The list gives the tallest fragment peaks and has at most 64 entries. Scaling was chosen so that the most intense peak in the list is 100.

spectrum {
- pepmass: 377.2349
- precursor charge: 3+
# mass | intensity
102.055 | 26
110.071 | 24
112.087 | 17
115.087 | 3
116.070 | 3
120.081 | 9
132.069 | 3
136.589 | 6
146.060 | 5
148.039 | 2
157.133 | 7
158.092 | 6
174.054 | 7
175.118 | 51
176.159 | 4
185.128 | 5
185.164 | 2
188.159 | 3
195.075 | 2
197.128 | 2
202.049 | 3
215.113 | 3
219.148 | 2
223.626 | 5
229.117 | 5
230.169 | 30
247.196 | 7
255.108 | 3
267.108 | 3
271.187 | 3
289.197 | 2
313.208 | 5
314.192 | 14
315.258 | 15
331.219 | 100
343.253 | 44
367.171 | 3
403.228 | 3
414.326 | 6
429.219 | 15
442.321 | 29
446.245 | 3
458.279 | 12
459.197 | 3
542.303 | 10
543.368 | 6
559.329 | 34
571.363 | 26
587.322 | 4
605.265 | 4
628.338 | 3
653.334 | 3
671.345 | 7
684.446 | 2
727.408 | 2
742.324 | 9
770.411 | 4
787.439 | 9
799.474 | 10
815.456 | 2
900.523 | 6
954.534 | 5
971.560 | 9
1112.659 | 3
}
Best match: [TMT6plex]-LVEIDRR (fair); or [TMT6plex]-LVEIRDR (speculative)
The order of two neighbouring residues is in doubt.
Observed mass: 1128.683 Da
Marked peaks (first sequence): 331.22 (y2) | 175.12 (y1) | 343.25 (b1) | 559.33 (y4) | 230.17 (whole tag) | 442.32 (b2) | 102.06 (Imm-E) | 571.36 (b3) | 112.09 (Imm-R-NH3) | 315.26 (a1) | 429.22 (y3-NH3) | 314.19 (y2-NH3) | 542.30 (y4-NH3) | 799.47 (b5) | 787.44 (y6) | 671.35 (y5-NH3) | 414.33 (a2) | 543.37 (a3) | 158.09 (y1-NH3) | 313.21 (y2-H2O) | 223.63 (y3²⁺) | 229.12 (internal VE) | 770.41 (y6-NH3) | 446.25 (y3) | 215.11 (y3-NH3²⁺) | 684.45 (b4)

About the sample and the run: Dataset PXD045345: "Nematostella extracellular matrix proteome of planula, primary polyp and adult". Taxonomy: Nematostella vectensis. Sample details: material: decellularized mesoglea (extracellular matrix). Enzymatic digestion was performed using trypsin. The mass spectrometer used for acquisition was Q Exactive.